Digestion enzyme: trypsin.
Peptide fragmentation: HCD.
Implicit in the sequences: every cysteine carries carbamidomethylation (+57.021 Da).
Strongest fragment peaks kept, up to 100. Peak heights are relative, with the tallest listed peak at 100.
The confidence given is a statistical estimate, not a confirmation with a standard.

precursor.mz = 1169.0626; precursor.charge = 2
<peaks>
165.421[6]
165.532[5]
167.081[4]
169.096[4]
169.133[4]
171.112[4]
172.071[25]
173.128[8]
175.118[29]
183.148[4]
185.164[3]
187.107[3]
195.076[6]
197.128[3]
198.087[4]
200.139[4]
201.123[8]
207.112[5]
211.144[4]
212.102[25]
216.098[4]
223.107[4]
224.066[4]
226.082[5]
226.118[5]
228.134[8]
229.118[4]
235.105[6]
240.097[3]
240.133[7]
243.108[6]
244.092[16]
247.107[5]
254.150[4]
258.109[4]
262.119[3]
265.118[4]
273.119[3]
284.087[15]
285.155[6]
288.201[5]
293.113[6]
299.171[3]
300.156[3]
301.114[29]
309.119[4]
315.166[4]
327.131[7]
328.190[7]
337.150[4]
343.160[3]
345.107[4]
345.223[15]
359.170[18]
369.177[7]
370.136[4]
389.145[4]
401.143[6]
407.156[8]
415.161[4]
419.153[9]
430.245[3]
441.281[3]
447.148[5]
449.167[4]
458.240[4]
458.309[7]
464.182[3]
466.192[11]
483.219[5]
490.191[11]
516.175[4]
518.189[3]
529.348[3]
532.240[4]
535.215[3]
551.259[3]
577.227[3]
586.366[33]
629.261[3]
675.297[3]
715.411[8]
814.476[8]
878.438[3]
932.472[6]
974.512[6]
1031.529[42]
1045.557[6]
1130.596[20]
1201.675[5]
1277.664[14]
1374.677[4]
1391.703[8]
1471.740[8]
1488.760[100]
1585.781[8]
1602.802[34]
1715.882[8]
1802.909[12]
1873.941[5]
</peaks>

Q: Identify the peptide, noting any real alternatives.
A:
1) GNEYASLNPNFVGCVEGALGIR | good, 90%

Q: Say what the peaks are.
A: 171.11 -> int LG | 172.07 -> b2 | 173.13 -> int SL-CO | 175.12 -> y1 | 200.14 -> int LN-CO | 201.12 -> int SL | 207.11 -> int YA-CO | 212.10 -> int NP | 216.10 -> int NE-CO | 226.08 -> int NE-H2O | 228.13 -> int LN | 229.12 -> int VE | 235.11 -> int YA | 240.10 -> int EGA-H2O | 244.09 -> int NE | 258.11 -> int EGA | 262.12 -> int NF | 265.12 -> int EY-CO | 273.12 -> a3 | 284.09 -> b3-NH3 | 288.20 -> y2 | 293.11 -> int EY | 299.17 -> int GALG | 301.11 -> b3 | 315.17 -> int SLN | 345.22 -> y3 | 359.17 -> int PNF | 389.15 -> int CVE | 407.16 -> int NEY | 441.28 -> y4-NH3 | 447.15 -> b4-NH3 | 458.24 -> int PNFV | 458.31 -> y4 | 464.18 -> b4 | 518.19 -> b5-NH3 | 529.35 -> y5 | 535.22 -> b5 | 586.37 -> y6 | 715.41 -> y7 | 814.48 -> y8 | 974.51 -> y9 | 1031.53 -> y10 | 1130.60 -> y11 | 1277.66 -> y12 | 1374.68 -> y13-NH3 | 1391.70 -> y13 | 1471.74 -> y14-NH3 | 1488.76 -> y14 | 1585.78 -> y15-NH3 | 1602.80 -> y15 | 1715.88 -> y16 | 1802.91 -> y17 | 1873.94 -> y18

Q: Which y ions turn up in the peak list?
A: y1, y2, y3, y4, y5, y6, y7, y8, y9, y10, y11, y12, y13, y14, y15, y16, y17 and y18.

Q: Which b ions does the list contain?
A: b2, b3, b4 and b5.

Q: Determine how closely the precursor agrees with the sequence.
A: The theoretical m/z is 1169.0682, which gives an error of -4.8 ppm.

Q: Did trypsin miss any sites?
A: Zero missed sites.